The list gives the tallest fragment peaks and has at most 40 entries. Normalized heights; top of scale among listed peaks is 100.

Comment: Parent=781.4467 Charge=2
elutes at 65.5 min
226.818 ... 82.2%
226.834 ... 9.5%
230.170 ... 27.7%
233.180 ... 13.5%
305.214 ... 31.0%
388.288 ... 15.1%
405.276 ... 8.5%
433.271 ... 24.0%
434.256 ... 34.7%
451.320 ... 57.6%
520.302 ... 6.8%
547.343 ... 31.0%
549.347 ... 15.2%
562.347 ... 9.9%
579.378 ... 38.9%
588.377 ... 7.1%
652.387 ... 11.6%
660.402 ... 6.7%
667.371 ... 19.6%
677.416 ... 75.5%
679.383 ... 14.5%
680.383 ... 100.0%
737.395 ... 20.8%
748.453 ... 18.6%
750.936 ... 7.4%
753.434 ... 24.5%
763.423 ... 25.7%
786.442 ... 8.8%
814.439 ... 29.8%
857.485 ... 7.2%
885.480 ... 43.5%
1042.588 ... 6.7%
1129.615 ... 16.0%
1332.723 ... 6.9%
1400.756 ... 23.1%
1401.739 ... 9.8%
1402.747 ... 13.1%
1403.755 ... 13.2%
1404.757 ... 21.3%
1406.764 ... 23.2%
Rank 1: (tmtpro)-QSFFAPEK(tmtpro)
Chance of being right: 0.99
Alternatives: none
PTMs: a TMTpro tag on the N-terminus and a TMTpro tag on K8
Calculated monoisotopic mass: 1560.8797 Da
Share of listed intensity explained: 38%
Bond coverage: 6 of 7
Protein: CDP-D-glucose-4,6-dehydratase (rfbG, Q6MMG6)
Measured neutral mass: 1560.879 Da
Order not fixed by the main ion series: P6-E7
Fragment annotation: 451.320 is y1, 677.416 is y3, 748.453 is y4, 1042.588 is y6, 1129.615 is y7, 433.271 is b1, 520.302 is b2, 667.371 is b3, 814.439 is b4, 885.480 is b5, 562.347 is y2-H2O, 405.276 is a1, 786.442 is a4, 857.485 is a5, 305.214 is intact tag

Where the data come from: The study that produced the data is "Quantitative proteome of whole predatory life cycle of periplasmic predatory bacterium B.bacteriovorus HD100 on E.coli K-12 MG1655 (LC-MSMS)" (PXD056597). The specimen is from Bdellovibrio bacteriovorus HD100. Sample conditions: strain: HD100 and K-12 MG1655; material: cell pellet; genotype: wild type; medium: Ca/HEPES buffer. Protein digestion was performed with trypsin. The measurements were made on Orbitrap Fusion Lumos.